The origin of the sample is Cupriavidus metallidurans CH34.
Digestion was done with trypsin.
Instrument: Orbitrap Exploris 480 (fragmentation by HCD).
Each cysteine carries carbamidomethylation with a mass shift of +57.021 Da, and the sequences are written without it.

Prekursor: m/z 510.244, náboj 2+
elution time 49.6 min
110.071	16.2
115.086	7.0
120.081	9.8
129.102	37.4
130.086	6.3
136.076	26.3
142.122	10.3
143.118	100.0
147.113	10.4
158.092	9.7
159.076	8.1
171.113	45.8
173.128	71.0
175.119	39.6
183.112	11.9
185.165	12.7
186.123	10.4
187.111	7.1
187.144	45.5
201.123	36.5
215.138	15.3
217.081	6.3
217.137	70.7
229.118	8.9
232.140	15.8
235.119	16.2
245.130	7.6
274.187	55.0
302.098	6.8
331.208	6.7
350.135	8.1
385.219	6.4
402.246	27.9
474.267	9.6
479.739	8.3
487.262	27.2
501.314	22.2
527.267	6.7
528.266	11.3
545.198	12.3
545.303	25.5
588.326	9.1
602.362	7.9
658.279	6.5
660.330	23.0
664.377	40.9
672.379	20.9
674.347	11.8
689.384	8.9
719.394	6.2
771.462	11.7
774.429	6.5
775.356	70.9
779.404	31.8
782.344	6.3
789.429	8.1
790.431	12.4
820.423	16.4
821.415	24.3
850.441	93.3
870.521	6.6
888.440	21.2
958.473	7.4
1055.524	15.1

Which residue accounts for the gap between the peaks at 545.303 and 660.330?
The observed gap, 115.027, agrees with the residue mass of aspartate (D), 115.027.

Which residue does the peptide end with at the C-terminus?
Arginine, written R.

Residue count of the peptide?
Residue count: 9.

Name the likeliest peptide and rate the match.
MLDDALEGR [99%]

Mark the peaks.
- 158.092: y1-NH3+
- 175.119: y1+
- 217.137: a2+
- 232.140: y2+
- 245.130: b2+
- 302.098: int. DDA
- 474.267: y4+
- 545.303: y5+
- 660.330: y6+
- 775.356: y7+
- 888.440: y8+
Apparently also in the isolation window: AVADYVAGVR (2+, m/z 510.78): b2+ 171.113, y2+ 274.187, y3+ 331.208, y4+ 402.246, y5+ 501.314, y6+ 664.377, y7+ 779.404, y8+ 850.441